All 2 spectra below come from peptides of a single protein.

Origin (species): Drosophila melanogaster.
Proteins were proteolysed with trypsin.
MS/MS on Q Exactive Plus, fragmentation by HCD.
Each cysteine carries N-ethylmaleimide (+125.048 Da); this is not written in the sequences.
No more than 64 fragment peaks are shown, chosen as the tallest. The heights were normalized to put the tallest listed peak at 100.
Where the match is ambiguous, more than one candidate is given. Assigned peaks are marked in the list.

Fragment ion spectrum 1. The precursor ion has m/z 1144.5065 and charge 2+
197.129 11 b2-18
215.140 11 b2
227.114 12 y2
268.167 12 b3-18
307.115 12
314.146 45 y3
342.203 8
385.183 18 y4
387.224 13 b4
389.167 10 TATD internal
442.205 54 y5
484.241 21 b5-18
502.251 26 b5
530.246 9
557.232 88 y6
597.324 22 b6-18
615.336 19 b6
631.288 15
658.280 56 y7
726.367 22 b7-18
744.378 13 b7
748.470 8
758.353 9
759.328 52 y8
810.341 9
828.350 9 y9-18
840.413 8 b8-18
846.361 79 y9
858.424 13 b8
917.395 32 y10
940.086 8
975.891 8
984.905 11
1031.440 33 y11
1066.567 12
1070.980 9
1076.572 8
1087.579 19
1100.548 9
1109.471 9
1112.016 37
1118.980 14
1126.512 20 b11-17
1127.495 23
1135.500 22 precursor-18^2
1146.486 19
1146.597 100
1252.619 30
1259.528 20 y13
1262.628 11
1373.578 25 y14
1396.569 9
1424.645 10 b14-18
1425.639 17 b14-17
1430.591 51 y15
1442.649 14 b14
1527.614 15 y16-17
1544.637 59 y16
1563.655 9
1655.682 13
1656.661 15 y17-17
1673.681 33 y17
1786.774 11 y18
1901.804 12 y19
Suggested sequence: LTATDLENGNNNNASTTN(deam)GASAH, probability 0.99

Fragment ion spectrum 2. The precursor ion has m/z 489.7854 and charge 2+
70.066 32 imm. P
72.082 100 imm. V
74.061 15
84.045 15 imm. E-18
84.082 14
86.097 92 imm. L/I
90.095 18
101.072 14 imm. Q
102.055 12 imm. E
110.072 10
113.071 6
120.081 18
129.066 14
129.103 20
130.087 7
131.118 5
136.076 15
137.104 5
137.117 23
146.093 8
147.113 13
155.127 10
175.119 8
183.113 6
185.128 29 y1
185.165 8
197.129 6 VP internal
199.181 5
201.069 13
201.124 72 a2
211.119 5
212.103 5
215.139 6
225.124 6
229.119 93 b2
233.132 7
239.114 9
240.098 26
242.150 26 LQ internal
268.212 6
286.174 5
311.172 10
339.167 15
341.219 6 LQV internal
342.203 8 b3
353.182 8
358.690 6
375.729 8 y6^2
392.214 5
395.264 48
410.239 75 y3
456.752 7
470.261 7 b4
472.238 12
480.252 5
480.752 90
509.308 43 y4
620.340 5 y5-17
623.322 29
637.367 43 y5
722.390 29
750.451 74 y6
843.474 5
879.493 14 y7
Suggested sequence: VELQVPQR(+10), probability 0.99

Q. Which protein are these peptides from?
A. Tudor and KH domain-containing protein homolog (papi, Q9VQ91).

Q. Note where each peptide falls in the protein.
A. VELQVPQR (139-146), LTATDLENGNNNNASTTNGASAH (554-576).

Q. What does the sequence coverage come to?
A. They account for 31 of the protein's 576 residues (5%).